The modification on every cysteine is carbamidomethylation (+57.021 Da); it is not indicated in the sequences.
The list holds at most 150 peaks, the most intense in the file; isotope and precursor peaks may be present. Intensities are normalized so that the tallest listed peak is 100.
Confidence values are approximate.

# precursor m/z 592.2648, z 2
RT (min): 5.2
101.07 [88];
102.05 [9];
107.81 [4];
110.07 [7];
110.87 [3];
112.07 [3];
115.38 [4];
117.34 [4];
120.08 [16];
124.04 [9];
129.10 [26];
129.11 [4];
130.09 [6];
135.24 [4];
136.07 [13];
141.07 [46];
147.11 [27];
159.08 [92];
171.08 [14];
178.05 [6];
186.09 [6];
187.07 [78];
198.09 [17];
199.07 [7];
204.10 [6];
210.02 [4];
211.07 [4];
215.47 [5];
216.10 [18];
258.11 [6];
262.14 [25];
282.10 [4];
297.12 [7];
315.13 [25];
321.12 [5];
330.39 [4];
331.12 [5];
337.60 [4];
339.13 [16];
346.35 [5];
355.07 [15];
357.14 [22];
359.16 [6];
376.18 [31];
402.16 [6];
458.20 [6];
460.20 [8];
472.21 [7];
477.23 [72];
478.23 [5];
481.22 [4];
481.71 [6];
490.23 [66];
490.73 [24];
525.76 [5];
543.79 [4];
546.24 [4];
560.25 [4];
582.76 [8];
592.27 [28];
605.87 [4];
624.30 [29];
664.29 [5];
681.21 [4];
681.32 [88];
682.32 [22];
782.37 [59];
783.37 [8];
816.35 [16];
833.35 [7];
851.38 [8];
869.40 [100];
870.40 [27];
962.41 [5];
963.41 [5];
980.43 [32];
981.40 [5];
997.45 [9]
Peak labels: y1 +K = 147.11 | y2 +D = 262.14 | y3 +N = 376.18 | y4 +T = 477.23 | y5 +F = 624.30 | y6 +G = 681.32 | y7 +T = 782.37 | y8 +S = 869.40 | y9 +Q = 997.45 | b2 +GE = 187.07 | b3 +Q = 315.13 | b4 +S = 402.16 | y1-H2O = 129.10 | y1-NH3 = 130.09 | y3-NH3 = 359.16 | y4-NH3 = 460.20 | y6-NH3 = 664.29 | y8-H2O = 851.38 | y9-NH3 = 980.43 | y9-H2O^2+ = 490.23 | b3-H2O = 297.12 | a2 = 159.08 | internal QS-H2O = 198.09 | internal QS = 216.10 | internal EQ = 258.11 | internal TND = 331.12 | immonium Q = 101.07 | immonium E = 102.05 | immonium F = 120.08 | y4 13C = 478.23 | y9-H2O^2+ 13C = 490.73 | y6 13C = 682.32 | y7 13C = 783.37 | y8 13C = 870.40
Best hit: GEQSTGFTNDK
Probability correct: 99%
Modifications: none; Formula: C48H74N14O21; Calculated mass: 1182.5153 Da; Precursor error: -0.2 ppm; Share of listed intensity explained: 75%; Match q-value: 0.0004; Source protein: IPT/TIG domain-containing protein (DDB_G0281967, Q54T73); Residues the ladder does not order: G1-E2

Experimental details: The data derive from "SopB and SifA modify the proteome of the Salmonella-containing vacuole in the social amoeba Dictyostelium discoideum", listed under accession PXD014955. The study covers Dictyostelium discoideum and Salmonella enterica subsp. enterica serovar Typhimurium str. 14028S. Sample conditions: fraction: gel slice 3. Enzyme used for proteolysis: trypsin. Measured on Q Exactive (HCD).